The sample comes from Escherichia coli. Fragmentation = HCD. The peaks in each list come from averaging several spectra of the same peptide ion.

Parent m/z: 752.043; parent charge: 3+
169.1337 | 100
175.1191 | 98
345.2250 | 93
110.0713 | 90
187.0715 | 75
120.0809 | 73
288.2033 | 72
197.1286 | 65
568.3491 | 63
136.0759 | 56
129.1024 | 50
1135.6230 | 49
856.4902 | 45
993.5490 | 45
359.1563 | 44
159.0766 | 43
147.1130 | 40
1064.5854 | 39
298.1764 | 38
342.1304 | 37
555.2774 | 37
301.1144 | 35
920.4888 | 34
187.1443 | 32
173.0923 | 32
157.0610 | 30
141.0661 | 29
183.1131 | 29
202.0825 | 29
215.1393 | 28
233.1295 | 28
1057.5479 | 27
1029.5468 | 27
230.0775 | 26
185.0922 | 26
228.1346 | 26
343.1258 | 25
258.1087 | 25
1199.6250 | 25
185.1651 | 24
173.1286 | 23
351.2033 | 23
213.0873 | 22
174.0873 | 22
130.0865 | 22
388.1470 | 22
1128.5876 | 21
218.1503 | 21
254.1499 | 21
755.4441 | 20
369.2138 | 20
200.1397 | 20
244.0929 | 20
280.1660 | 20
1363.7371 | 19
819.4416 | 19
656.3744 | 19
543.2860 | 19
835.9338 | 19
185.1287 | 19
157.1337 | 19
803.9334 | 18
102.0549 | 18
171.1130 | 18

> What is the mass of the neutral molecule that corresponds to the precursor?
A neutral mass of 2253.107 Da follows from (m/z − 1.00728) × 3.

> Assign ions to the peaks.
175.12: y1 +R, 288.20: y2 +L, 345.23: y3 +G, 819.44: y7, 920.49: y8 +T, 1057.55: y9 +H, 1128.59: y10 +A, 1199.63: y11 +A, 835.93: y16(2+), 187.07: b2 +AD, 301.11: b3 +N, 388.15: b4 +S, 543.29: y5-CH4SO, 656.37: y6-CH4SO, 755.44: y7-CH4SO, 856.49: y8-CH4SO, 993.55: y9-CH4SO, 1064.59: y10-CH4SO, 1135.62: y11-CH4SO, 1363.74: y13-CH4SO, 803.93: y16-CH4SO(2+), 159.08: a2, 258.11: int AAD, 280.17: int PVT-H2O, 298.18: int PVT, 359.16: int TAAD, 369.21: int PVTA, 555.28: int PVTAAD, 110.07: imm H

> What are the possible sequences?
ADNSPVTAADIAAHTVIM(+15.99)DGLR
ID confidence: 99%

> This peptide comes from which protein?
3'(2'),5'-bisphosphate nucleotidase CysQ (cysQ, P22255), residues 32 to 53.

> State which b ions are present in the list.
b2, b3 and b4.